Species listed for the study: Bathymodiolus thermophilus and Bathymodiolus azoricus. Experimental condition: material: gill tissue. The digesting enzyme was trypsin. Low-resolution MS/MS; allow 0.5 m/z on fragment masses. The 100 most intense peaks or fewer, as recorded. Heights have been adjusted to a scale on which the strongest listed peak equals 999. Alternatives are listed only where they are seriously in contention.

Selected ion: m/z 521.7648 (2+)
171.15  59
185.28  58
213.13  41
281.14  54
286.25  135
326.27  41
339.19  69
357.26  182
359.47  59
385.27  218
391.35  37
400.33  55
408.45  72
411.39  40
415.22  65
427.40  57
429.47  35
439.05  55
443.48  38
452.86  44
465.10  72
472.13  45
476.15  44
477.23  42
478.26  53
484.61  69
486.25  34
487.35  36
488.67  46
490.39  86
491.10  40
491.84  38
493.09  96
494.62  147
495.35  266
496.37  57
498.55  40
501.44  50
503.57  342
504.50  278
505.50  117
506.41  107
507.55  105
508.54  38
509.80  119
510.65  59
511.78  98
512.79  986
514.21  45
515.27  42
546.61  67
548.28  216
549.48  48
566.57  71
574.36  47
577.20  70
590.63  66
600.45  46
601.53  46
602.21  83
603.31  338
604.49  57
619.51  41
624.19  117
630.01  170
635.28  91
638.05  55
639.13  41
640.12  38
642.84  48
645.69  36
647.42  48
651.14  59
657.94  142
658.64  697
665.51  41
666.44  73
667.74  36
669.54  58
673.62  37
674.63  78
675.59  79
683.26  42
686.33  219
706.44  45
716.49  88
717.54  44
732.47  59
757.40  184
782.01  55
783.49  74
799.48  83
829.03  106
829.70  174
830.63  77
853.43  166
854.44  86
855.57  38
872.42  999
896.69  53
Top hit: AVDVYSFNK - very strong, 99%
Formula: C48H71N11O15
Calculated monoisotopic mass: 1041.5131 Da
Mass error: +1.9 ppm
Bond coverage: 5 of 8
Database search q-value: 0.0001
Order taken from the database: A1-V2, F7-K9
Ion assignments: 171.15 b2, 286.25 b3, 357.26 a4, 385.27 b4, 478.26 y4-NH3, 495.35 y4, 496.37 y4 13C, 512.79 precursor-H2O++, 548.28 b5, 549.48 b5 13C, 635.28 b6, 757.40 y6, 872.42 y7